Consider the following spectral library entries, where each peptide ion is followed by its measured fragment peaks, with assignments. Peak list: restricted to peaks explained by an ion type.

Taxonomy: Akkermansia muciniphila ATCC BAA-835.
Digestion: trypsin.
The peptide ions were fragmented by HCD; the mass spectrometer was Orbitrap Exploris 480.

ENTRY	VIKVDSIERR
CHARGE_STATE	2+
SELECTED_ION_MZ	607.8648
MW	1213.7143
mz  Abundance  annotation
112.09  126  immonium R-NH3
157.11  54  y1-H2O
175.12  760  y1
185.16  572  a2
213.16  146  b2
242.19  92  IK internal
313.21  87  y2-H2O
330.69  387  y5++
331.22  521  y2
341.25  106  b3
343.20  176  KVD internal
422.31  64  b4-H2O
437.74  134  y7++
440.32  224  b4
486.27  73  SIER internal
492.79  60  y8-H2O++
493.27  459  y8-NH3++
501.79  999  y8++
549.82  95  y9-NH3++
555.35  514  b5
558.33  390  y9++
598.86  418  parent-H2O++
599.35  730  parent-NH3++
643.36  178  y5-NH3
660.38  911  y5
757.39  71  y6-H2O
758.38  375  y6-NH3
775.41  318  y6
856.46  95  y7-H2O
857.45  409  y7-NH3
874.48  294  y7
884.51  195  b8
984.56  70  y8-H2O
985.54  316  y8-NH3
1002.57  253  y8
1040.61  343  b9
Reliability: firm, 99%

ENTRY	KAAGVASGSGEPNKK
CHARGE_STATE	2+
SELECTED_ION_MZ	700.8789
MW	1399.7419
mz  Abundance  annotation
101.11  99  a1
129.10  999  y1-H2O
147.11  99  y1
200.10  240  AAG internal
200.14  124  b2
228.13  130  AGV internal
253.16  60  b3-H2O
254.15  68  b3-NH3
271.18  558  b3
275.21  168  y2
299.17  377  AAGV internal
340.20  253  PNK internal
399.27  143  a5
427.27  277  b5
468.29  61  y4-H2O
486.30  418  y4
498.30  115  b6
585.33  78  b7
601.32  288  y13++
628.32  71  y14-NH3++
636.83  275  y14++
672.36  85  y6
691.87  512  parent-H2O++
692.37  554  parent-NH3++
816.42  193  y8
903.46  311  y9
915.45  471  b11
956.46  101  y10-H2O
974.49  673  y10
1073.56  91  y11
1126.53  131  b13
1130.59  184  y12
1201.61  275  y13
1272.66  277  y14
Reliability: firm, 99%

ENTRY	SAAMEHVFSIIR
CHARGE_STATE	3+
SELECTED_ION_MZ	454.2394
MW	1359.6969
mz  Abundance  annotation
102.05  17  immonium E
104.05  117  immonium M
110.07  196  immonium H
115.09  26  AA-CO internal
120.08  92  immonium F
131.08  999  a2
143.08  40  AA internal
159.08  411  b2
175.09  128  AM-CO internal
175.12  138  y1
201.12  18  SI internal
203.08  73  AM internal
209.14  57  HV-CO internal
230.11  47  b3
233.09  24  ME-CO internal
237.13  82  HV internal
239.11  17  EH-CO internal
249.10  76  EH-H2O internal
261.09  22  ME internal
267.11  102  EH internal
271.18  33  y2-NH3
288.20  39  y2
332.13  17  AME internal
348.17  25  EHV-H2O internal
366.18  55  EHV internal
380.14  16  MEH-H2O internal
398.15  103  MEH internal
401.29  34  y3
436.26  412  y7++
469.18  151  AMEH internal
488.32  222  y4
491.78  106  y8-H2O++
497.22  30  MEHV internal
500.78  129  y8++
566.30  164  y9++
592.81  34  y10-H2O++
601.82  463  y10++
617.38  17  y5-H2O
618.37  19  y5-NH3
627.26  21  b6
635.39  790  y5
637.34  94  y11++
734.45  530  y6
871.52  242  y7
982.55  16  y8-H2O
1000.55  185  y8
1131.61  18  y9
Reliability: firm, 99%

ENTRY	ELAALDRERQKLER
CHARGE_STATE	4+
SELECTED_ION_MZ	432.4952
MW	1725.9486
mz  Abundance  annotation
102.05  13  a1
175.12  31  y1
215.14  52  a2
225.12  18  b2-H2O
296.16  20  b3-H2O
371.96  18  y12++++
372.22  86  y8+++
410.56  35  y9+++
415.25  11  y6++
428.24  19  parent-NH3++++
448.26  168  y10+++
471.93  393  y11+++
495.61  999  y12+++
533.31  58  y13+++
655.86  28  b11++
663.37  24  y10-NH3++
673.39  12  y5
698.89  15  y11-NH3++
Reliability: firm, 99%

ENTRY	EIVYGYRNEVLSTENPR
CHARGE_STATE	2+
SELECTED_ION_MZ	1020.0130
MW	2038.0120
mz  Abundance  annotation
112.09  25  immonium R-NH3
136.08  35  immonium Y
157.11  21  y1-H2O
175.12  81  y1
215.14  83  a2
243.13  110  b2
255.15  185  y2-NH3
272.17  156  y2
324.19  20  b3-H2O
342.20  62  b3
369.19  62  y3-NH3
386.21  195  y3
505.26  19  b4
616.31  40  y5
657.84  200  y11++
703.34  73  y6
799.40  19  y7-NH3
816.42  77  y7
840.90  26  y14-NH3++
849.41  29  y14++
881.44  38  b7
890.44  28  y15-NH3++
898.48  18  y8-NH3
915.48  94  y8
955.51  101  y16++
1011.01  450  parent-H2O++
1011.51  999  parent-NH3++
1044.54  33  y9
1096.55  18  a9
1124.54  77  b9
1158.58  83  y10
1223.61  41  b10
1297.64  74  y11-NH3
1314.67  21  y11
1336.69  51  b11
1423.74  30  b12
1517.75  56  y13-NH3
1653.82  81  b14
1680.80  25  y14-NH3
1767.88  58  b15
Reliability: firm, 99%

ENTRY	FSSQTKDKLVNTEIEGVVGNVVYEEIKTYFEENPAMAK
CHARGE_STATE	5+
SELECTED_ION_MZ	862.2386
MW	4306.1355
mz  Abundance  annotation
102.06  95  immonium E
104.05  113  immonium M
120.08  434  immonium F
129.10  576  y1-H2O
136.08  512  immonium Y
218.15  102  y2
271.14  197  VGN internal
422.16  99  YEE internal
517.28  205  y5
521.22  88  VYEE internal
631.32  135  y6
739.88  103  b13++
740.39  121  b13++ 13C
749.40  246  b21+++
760.37  168  y7
771.39  152  y13++
796.42  98  b14++
835.89  134  y14++
880.45  111  b16-H2O++
889.45  730  b16++
900.44  261  y15++
929.98  143  b17-H2O++
930.49  235  b17-NH3++
938.99  735  b17++
939.49  999  b17++ 13C
981.96  814  y16++
988.51  226  b18++
1008.52  88  b19-NH3++
1017.05  198  b19++
1031.50  709  y17++
1036.48  243  y9
1074.07  361  b20++
1081.05  97  y18++
1123.59  132  b21++
1134.60  100  b10
1166.58  217  y20++
1199.56  114  y10
1300.57  212  y11
1428.71  91  y12
1429.72  99  y12 13C
Reliability: firm, 99%